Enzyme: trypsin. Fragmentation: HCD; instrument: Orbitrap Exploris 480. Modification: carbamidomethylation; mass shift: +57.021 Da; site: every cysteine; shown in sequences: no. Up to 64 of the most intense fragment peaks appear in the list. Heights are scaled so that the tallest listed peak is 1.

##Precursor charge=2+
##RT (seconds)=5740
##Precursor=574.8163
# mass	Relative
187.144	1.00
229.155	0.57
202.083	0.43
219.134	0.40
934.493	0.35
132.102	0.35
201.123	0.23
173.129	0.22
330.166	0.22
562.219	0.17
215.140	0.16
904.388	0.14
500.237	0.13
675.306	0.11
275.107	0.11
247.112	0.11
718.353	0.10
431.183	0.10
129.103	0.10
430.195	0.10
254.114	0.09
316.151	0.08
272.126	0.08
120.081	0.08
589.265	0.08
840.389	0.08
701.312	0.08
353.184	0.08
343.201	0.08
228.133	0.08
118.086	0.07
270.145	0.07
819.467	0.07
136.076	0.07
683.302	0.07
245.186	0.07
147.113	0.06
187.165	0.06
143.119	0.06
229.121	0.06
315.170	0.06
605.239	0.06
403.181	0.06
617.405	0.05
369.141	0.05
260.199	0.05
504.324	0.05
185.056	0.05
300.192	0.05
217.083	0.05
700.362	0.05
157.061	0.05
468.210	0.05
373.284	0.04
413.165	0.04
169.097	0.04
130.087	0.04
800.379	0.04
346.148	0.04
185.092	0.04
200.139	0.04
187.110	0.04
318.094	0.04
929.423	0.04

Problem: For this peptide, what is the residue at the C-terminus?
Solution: K, lysine.

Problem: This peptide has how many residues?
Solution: Residue count: 10.

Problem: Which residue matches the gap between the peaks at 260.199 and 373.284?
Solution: Subtraction gives 113.085, which matches the residue mass of leucine or isoleucine (L/I) (113.084).

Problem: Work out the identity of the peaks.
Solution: 129.103 -> y1-H2O+, 130.087 -> y1-NH3+, 147.113 -> y1+, 187.144 -> a2+, 215.140 -> b2+, 260.199 -> y2+, 316.151 -> internal IDS, 318.094 -> internal DSD, 330.166 -> b3+, 373.284 -> y3+, 504.324 -> y4+, 617.405 -> y5+, 819.467 -> y7+, 934.493 -> y8+

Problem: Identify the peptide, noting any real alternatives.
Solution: TIDSDIMLIK [near certain]

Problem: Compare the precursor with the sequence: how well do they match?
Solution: With a calculated m/z of 574.8152, the error comes to +1.9 ppm.

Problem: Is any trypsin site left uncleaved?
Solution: Zero.

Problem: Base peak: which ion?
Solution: The ion at m/z 187.144 is a2+, corresponding to the first 2 residues (TI), charge 1+, minus CO.